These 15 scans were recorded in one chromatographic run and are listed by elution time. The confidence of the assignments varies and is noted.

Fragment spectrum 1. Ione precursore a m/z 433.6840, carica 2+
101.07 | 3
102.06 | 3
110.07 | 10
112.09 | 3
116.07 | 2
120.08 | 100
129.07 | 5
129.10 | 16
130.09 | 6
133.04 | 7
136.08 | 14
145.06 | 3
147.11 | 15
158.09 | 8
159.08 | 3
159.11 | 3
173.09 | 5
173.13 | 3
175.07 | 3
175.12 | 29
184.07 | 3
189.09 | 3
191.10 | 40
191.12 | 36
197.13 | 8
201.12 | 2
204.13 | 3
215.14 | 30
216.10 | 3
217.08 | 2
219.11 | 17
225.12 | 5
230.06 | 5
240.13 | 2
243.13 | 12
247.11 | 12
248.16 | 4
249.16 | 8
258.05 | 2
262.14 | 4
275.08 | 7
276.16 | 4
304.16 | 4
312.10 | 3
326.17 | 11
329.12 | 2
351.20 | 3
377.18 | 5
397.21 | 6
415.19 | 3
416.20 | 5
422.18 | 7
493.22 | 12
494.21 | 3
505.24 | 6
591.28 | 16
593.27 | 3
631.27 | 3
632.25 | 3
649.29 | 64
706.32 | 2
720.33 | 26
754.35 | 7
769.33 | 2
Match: C(cam)NVASC(cam)R
How sure: fairly confident, 90%
Bonds covered: 5 of 6
Organism: Arabidopsis thaliana
Order not shown by the fragments: S5-C6
Peaks accounted for: {"immonium R-NH3": 112.09, "a1": 133.04, "y1-NH3": 158.09, "y1": 175.12, "y4^2": 247.11, "b2-NH3": 258.05, "b2": 275.08, "y3": 422.18, "y4": 493.22, "y6": 706.32}

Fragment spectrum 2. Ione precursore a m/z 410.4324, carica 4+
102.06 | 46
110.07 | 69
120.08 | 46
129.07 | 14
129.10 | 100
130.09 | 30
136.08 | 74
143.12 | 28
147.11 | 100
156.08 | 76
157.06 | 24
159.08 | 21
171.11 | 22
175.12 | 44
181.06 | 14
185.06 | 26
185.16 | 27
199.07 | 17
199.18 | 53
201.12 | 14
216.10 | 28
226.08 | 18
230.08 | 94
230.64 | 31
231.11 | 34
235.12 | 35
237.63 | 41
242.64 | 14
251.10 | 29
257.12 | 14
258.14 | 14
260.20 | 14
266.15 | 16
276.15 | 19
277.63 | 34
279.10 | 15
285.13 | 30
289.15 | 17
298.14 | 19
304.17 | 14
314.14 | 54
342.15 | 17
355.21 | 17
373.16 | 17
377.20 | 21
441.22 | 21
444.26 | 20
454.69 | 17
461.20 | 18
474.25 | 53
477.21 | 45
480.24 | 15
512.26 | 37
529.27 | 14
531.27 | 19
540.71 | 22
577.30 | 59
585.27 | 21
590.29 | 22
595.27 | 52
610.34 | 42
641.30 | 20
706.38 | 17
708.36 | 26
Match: GVHPPAGDYC(cam)SHADR
How sure: fairly confident, 90%
Bonds covered: 5 of 14
Order not shown by the fragments: G1-A6, G7-D8, S11-D14
Peaks accounted for: {"immonium H": 110.07, "a2": 129.10, "immonium Y": 136.08, "y1": 175.12, "y6^2": 373.16, "y7^2": 454.69, "y9^2": 540.71, "y5": 585.27}

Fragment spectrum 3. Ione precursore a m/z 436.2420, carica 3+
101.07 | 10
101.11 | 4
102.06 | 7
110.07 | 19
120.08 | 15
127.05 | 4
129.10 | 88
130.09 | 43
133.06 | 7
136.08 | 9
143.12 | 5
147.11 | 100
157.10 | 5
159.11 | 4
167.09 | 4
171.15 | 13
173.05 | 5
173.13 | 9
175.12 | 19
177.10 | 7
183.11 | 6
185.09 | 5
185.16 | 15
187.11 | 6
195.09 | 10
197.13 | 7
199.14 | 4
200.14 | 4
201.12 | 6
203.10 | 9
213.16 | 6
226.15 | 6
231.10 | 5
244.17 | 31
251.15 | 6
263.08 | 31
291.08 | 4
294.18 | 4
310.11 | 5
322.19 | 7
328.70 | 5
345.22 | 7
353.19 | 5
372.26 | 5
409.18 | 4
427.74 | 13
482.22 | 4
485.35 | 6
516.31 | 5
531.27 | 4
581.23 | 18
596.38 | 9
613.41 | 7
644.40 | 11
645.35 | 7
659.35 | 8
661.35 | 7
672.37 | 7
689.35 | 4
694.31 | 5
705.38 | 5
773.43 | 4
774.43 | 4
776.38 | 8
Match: GHDVDGIQIKPK
How sure: confident, 99%
Bonds covered: 9 of 11
Order not shown by the fragments: G1-H2, D5-G6
Peaks accounted for: {"immonium Q": 101.07, "immonium K": 101.11, "immonium H": 110.07, "y1-H2O": 129.10, "y1-NH3": 130.09, "y1": 147.11, "a2": 167.09, "b2": 195.09, "y2-H2O": 226.15, "y2": 244.17, "b3": 310.11, "y3": 372.26, "b4": 409.18, "y4": 485.35, "b6": 581.23, "y5-NH3": 596.38, "y5": 613.41, "b7": 694.31}

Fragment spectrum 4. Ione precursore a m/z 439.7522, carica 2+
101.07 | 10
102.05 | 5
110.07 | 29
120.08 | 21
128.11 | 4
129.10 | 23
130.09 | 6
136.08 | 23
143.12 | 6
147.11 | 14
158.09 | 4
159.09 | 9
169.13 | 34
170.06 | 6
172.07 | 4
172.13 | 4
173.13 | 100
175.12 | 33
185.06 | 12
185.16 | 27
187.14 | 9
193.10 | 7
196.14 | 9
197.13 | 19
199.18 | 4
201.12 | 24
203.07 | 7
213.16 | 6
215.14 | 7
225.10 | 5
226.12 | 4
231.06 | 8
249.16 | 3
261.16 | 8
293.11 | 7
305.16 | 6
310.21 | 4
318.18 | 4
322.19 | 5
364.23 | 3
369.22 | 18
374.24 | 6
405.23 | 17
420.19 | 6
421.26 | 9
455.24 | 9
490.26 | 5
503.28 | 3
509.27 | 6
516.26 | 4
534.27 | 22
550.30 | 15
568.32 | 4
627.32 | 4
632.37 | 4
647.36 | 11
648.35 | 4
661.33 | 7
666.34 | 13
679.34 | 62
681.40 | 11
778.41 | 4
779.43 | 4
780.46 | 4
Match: VIYELNK
How sure: fairly confident, 90%
Bonds covered: 6 of 6
Organism: Arabidopsis thaliana
Order not shown by the fragments: none
Peaks accounted for: {"immonium E": 102.05, "y1-H2O": 129.10, "y1-NH3": 130.09, "immonium Y": 136.08, "y1": 147.11, "a2": 185.16, "b2": 213.16, "y2": 261.16, "y3": 374.24, "y4": 503.28, "y5": 666.34, "y6": 779.43}
Likely co-fragmented peptide: TVEEVFR (2+, m/z 440.23): y1 175.12, b2 201.12, y2 322.19, y3 421.26, y4 550.30, y5 679.34, y6 778.41

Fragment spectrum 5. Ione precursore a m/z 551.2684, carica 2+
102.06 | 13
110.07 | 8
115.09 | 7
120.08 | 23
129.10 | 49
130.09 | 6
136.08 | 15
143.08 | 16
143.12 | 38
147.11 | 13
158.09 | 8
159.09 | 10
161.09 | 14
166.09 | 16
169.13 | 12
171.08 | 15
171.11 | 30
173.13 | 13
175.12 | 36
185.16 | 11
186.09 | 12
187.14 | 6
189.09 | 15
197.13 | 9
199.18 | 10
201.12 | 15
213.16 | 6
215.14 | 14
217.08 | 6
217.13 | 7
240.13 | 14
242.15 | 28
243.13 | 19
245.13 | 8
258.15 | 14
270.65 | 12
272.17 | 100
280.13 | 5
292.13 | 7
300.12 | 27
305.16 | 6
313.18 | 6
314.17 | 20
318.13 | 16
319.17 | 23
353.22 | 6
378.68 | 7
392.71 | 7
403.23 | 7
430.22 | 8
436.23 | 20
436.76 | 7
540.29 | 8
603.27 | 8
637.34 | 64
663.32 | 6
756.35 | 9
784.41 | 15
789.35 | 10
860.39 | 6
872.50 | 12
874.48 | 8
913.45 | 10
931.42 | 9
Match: GIAAWESDPR
How sure: confident, 99%
Bonds covered: 6 of 9
Order not shown by the fragments: G1-I2, E6-D8
Peaks accounted for: {"immonium E": 102.06, "a2": 143.12, "y1-NH3": 158.09, "immonium W": 159.09, "b2": 171.11, "y1": 175.12, "b3": 242.15, "y2": 272.17, "internal SDP": 300.12, "b4": 313.18, "y5": 603.27, "y6": 789.35, "y7": 860.39, "y8": 931.42}

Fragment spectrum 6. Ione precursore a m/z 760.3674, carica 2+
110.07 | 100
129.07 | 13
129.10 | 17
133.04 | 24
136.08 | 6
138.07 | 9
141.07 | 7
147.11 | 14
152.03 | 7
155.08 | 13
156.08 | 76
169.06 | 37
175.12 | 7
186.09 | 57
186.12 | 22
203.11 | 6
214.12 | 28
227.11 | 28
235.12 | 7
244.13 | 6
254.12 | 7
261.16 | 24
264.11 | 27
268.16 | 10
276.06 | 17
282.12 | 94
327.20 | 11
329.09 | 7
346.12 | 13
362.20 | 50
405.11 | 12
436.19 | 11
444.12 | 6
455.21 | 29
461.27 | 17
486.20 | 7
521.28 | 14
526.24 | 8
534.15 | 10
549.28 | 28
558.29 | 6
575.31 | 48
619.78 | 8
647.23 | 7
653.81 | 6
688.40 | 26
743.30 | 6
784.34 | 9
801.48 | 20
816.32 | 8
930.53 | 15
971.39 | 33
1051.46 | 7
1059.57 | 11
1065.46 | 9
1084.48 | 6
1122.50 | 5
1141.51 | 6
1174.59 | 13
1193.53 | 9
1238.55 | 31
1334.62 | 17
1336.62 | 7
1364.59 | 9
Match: NVIAASHAEFSSMR
How sure: fairly confident, 90%
Bonds covered: 5 of 13
Order not shown by the fragments: N1-V2, S6-M13
Peaks accounted for: {"immonium H": 110.07, "y1": 175.12, "a2": 186.12, "b2": 214.12, "b3": 327.20, "y12^2": 653.81, "y9": 1051.46, "y10": 1122.50, "y11": 1193.53}

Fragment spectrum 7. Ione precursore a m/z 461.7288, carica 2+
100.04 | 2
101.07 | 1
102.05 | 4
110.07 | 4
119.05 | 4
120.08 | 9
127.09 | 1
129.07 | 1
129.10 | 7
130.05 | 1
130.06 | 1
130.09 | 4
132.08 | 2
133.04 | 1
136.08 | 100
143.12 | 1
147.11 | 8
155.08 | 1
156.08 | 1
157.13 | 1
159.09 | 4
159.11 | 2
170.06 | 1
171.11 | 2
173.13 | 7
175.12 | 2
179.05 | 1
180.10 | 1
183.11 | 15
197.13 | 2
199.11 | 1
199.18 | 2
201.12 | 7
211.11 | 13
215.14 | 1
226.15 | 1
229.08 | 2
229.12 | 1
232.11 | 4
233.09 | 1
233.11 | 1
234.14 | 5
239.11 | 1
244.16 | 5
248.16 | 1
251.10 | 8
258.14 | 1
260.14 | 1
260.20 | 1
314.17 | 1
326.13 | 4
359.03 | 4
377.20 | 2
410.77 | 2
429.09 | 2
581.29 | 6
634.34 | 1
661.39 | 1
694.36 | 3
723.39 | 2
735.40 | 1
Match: (ac)-GEIGFTEK
How sure: fairly confident, 90%
Bonds covered: 5 of 7
Organism: Arabidopsis thaliana
Order not shown by the fragments: G4-F5, T6-E7
Peaks accounted for: {"b1": 100.04, "immonium E": 102.05, "immonium F": 120.08, "y1-H2O": 129.10, "y1-NH3": 130.09, "y1": 147.11, "b2": 229.08, "y2-H2O": 258.14, "a3": 314.17, "y3": 377.20, "y5": 581.29}

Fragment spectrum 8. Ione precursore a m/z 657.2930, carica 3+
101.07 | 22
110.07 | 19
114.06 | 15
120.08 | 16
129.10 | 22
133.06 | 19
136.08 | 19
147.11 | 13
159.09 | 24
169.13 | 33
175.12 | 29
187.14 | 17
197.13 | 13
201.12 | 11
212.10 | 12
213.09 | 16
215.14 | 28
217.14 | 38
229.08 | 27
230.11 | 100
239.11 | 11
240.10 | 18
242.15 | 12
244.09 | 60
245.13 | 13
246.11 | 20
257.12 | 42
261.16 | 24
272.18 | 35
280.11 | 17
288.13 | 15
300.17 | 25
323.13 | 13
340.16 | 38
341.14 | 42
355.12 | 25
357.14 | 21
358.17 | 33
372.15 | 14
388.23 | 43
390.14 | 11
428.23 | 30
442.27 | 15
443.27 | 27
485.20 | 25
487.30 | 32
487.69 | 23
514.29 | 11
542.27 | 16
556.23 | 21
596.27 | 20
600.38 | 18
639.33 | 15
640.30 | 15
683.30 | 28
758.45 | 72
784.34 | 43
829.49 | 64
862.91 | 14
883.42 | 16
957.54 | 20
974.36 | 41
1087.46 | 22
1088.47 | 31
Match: C(cam)FAAHEEEIVTSGYDNK
How sure: fairly confident, 90%
Bonds covered: 7 of 16
Order not shown by the fragments: C1-E8, G13-D15
Peaks accounted for: {"immonium H": 110.07, "immonium F": 120.08, "y1-H2O": 129.10, "immonium Y": 136.08, "y1": 147.11, "internal TSG": 246.11, "y2": 261.16, "a2": 280.11, "y3-H2O": 358.17, "b8^2": 487.69, "y5": 596.27, "y6": 683.30, "y7": 784.34, "y8": 883.42, "b8": 974.36, "b9": 1087.46}

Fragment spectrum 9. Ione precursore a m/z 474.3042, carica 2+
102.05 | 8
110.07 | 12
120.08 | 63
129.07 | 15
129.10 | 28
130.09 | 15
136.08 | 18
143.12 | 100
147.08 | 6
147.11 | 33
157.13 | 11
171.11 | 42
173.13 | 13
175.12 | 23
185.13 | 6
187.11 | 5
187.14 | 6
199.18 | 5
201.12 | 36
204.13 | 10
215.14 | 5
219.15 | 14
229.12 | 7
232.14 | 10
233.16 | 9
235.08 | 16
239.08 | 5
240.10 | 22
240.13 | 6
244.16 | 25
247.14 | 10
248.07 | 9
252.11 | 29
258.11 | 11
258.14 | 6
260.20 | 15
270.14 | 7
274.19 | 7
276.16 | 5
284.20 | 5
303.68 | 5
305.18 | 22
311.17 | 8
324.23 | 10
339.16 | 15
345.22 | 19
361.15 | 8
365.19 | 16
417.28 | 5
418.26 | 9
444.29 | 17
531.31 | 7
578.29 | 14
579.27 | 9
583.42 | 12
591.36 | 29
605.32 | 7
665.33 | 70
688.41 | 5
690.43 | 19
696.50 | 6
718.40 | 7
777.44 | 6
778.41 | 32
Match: NHIPLLLK
How sure: confident, 98%
Bonds covered: 5 of 7
Order not shown by the fragments: P4-L6
Peaks accounted for: {"immonium H": 110.07, "y1-H2O": 129.10, "y1-NH3": 130.09, "y1": 147.11, "b2-NH3": 235.08, "b2": 252.11, "y2": 260.20, "b3": 365.19, "y7^2": 417.28, "y5": 583.42, "b6": 688.41, "y6": 696.50}
Likely co-fragmented peptide: GLISC(cam)ITGK (2+, m/z 474.76): b2 171.11, y2 204.13, b3 284.20, y3 305.18, y4 418.26, y5 578.29, y6 665.33, y7 778.41

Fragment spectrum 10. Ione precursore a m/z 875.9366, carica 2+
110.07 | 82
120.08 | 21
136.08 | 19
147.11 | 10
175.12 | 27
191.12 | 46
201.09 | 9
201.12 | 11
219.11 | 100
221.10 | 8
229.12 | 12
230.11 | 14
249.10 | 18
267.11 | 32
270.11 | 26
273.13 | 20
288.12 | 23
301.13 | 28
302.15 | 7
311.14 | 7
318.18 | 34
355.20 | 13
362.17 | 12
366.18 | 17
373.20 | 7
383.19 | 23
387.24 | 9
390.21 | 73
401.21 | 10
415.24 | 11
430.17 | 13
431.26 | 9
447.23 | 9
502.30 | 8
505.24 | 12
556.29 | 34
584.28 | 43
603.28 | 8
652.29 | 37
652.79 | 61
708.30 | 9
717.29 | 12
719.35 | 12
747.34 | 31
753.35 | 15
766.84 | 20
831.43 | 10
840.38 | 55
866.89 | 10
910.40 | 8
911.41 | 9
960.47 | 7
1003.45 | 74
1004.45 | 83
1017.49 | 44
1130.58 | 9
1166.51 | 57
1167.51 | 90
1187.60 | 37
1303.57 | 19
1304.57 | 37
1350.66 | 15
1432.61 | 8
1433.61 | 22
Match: EASLYGLGENSQANGIK
How sure: confident, 99%
Bonds covered: 11 of 16
Order not shown by the fragments: E1-A2, N10-Q12, N14-I16
Peaks accounted for: {"immonium Y": 136.08, "y1": 147.11, "b2": 201.09, "b3-H2O": 270.11, "b3": 288.12, "b4-H2O": 383.19, "y4": 431.26, "y5": 502.30, "b6-H2O": 603.28, "y8": 831.43, "y9": 960.47, "y10": 1017.49, "y11": 1130.58, "y12": 1187.60, "b13-NH3": 1303.57, "y13": 1350.66}
Likely co-fragmented peptide: AFVEHYYSTFDTNR (2+, m/z 875.40): y1 175.12, b2 219.11, b3 318.18, y3 390.21, b4 447.23, y4 505.24, b5 584.28, b6 747.34, y6 753.35, y7 840.38, b7 910.40, y8 1003.45, y9 1166.51, y11 1432.61

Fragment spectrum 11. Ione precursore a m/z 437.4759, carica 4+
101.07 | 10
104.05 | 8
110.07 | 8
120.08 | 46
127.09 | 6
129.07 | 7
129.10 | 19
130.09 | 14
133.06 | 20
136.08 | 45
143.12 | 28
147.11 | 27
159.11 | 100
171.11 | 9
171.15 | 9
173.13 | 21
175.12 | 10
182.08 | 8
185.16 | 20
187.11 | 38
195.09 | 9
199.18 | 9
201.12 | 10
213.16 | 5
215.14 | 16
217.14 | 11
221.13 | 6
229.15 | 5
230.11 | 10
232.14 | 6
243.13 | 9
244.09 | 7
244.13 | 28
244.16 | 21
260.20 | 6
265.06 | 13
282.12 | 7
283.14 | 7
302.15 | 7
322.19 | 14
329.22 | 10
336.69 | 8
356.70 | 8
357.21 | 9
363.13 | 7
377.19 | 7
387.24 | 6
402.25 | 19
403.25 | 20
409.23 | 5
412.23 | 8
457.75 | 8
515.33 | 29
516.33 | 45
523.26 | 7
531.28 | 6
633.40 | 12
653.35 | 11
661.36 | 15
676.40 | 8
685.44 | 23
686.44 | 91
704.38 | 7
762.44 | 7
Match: GHSLQYFTTHTDLVK
How sure: confident, 99%
Bonds covered: 7 of 14
Order not shown by the fragments: G1-H2, L4-Q5, H10-V14
Peaks accounted for: {"immonium Q": 101.07, "immonium H": 110.07, "immonium F": 120.08, "y1-H2O": 129.10, "y1-NH3": 130.09, "immonium Y": 136.08, "y1": 147.11, "b2": 195.09, "y2-NH3": 229.15, "b3": 282.12, "y6^2": 356.70, "b4-H2O": 377.19, "y8^2": 457.75, "b5": 523.26, "y9^2": 531.28}

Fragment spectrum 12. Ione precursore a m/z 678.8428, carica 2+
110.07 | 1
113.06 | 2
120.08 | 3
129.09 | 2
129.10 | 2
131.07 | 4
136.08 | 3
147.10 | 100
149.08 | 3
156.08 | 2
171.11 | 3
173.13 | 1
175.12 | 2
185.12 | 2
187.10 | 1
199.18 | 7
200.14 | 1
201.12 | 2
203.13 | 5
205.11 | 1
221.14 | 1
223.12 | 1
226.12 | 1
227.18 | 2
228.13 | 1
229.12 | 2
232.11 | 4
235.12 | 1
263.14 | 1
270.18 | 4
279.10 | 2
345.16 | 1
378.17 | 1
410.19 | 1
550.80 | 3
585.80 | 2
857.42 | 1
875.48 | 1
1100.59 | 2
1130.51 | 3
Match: LLGSEMSYVTTR
How sure: tentative, 60%
Peaks accounted for: {"immonium Y": 136.08, "y1": 175.12, "a2": 199.18, "b2": 227.18, "y7": 857.42, "y10": 1130.51}

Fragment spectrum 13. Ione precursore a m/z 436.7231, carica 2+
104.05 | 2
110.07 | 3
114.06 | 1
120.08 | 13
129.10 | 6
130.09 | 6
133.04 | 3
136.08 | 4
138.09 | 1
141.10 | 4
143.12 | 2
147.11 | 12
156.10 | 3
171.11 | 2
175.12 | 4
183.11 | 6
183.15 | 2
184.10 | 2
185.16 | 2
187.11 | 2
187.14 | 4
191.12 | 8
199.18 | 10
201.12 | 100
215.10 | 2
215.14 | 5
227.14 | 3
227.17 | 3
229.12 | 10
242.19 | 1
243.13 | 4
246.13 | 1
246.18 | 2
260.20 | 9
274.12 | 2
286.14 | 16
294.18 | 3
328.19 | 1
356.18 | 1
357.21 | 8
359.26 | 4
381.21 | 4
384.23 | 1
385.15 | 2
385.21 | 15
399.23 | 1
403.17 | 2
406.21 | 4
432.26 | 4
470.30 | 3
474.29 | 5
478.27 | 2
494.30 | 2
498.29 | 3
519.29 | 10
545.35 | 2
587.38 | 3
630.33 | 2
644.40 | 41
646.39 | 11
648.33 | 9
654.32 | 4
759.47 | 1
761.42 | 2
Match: AFC(cam)ISFK
How sure: fairly confident, 90%
Bonds covered: 5 of 6
Order not shown by the fragments: A1-F2
Peaks accounted for: {"immonium F": 120.08, "y1-H2O": 129.10, "y1-NH3": 130.09, "immonium C(cam)": 133.04, "y1": 147.11, "a2": 191.12, "y2": 294.18, "y3": 381.21, "y4": 494.30, "y5": 654.32}
Likely co-fragmented peptide: DLGLDVIK (2+, m/z 436.76): b2 229.12, y2 260.20, b3 286.14, y3 359.26, b4 399.23, y4 474.29, y5 587.38, y6 644.40

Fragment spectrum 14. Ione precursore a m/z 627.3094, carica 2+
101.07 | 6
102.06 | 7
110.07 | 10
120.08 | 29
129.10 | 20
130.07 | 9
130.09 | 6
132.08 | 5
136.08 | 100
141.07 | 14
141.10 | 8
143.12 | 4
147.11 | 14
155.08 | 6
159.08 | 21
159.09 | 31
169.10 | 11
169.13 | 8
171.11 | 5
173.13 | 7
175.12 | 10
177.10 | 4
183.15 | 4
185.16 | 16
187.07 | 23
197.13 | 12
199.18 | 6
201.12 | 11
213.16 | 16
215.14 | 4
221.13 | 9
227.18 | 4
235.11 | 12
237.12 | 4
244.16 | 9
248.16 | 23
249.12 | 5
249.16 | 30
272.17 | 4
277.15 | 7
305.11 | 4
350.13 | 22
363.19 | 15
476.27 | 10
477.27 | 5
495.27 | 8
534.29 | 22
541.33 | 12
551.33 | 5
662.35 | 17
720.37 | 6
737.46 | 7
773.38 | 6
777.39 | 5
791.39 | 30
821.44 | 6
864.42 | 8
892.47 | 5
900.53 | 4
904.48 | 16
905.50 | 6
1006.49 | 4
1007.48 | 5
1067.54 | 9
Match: GEYIEWLDTK
How sure: confident, 99%
Bonds covered: 8 of 9
Order not shown by the fragments: G1-E2
Peaks accounted for: {"immonium E": 102.06, "y1-H2O": 129.10, "y1-NH3": 130.09, "immonium Y": 136.08, "y1": 147.11, "a2": 159.08, "immonium W": 159.09, "b2": 187.07, "y2": 248.16, "internal YI-CO": 249.16, "internal YI": 277.15, "b3": 350.13, "y3": 363.19, "y4": 476.27, "y5": 662.35, "y6-H2O": 773.38, "y6": 791.39, "y7": 904.48, "y8": 1067.54}

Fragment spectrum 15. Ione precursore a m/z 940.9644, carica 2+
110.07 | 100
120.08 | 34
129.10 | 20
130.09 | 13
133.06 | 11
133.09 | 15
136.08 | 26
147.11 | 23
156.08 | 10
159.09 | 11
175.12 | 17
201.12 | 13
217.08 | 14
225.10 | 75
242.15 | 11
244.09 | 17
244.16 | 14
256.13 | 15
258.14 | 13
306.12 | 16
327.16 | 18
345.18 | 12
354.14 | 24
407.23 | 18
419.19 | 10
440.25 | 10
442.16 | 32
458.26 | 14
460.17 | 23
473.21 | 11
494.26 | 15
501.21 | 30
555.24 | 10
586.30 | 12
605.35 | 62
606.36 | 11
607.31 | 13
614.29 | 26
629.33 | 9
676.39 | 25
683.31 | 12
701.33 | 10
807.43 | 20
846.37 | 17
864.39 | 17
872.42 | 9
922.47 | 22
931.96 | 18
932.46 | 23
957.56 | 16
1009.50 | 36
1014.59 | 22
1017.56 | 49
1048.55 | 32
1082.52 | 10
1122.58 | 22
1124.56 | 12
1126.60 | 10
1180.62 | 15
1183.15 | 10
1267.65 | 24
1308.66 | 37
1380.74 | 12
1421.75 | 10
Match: SEDGAIWLSPSMLSPYK
How sure: fairly confident, 90%
Bonds covered: 9 of 16
Order not shown by the fragments: S1-E2, D3-A5, P10-L13, P15-Y16
Peaks accounted for: {"y1-H2O": 129.10, "y1-NH3": 130.09, "immonium Y": 136.08, "y1": 147.11, "immonium W": 159.09, "b2": 217.08, "internal GAI": 242.15, "internal DGA": 244.09, "y3": 407.23, "b5-H2O": 442.16, "b5": 460.17, "y4": 494.26, "b6-H2O": 555.24, "b8": 872.42, "y8": 922.47, "y9": 1009.50, "y10": 1122.58, "y11": 1308.66, "y12": 1421.75}
Likely co-fragmented peptide: ATTALLGVPLGHNSSFLEGPALAPPHVR (3+, m/z 941.52): y1 175.12, b4 345.18, b5 458.26, y5 605.35, y6 676.39, y9 957.56, y10 1014.59

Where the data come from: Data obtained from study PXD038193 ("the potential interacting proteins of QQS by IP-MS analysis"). The sample was taken from Arabidopsis thaliana. Recorded for this sample: material: anthers; time: flower stage 12-15; genotype: QQS overexpression (35S:QQS-Flag); extract: anti-FLAG immunoprecipitation. Proteins were digested with trypsin. Spectra from LTQ, fragmentation method HCD.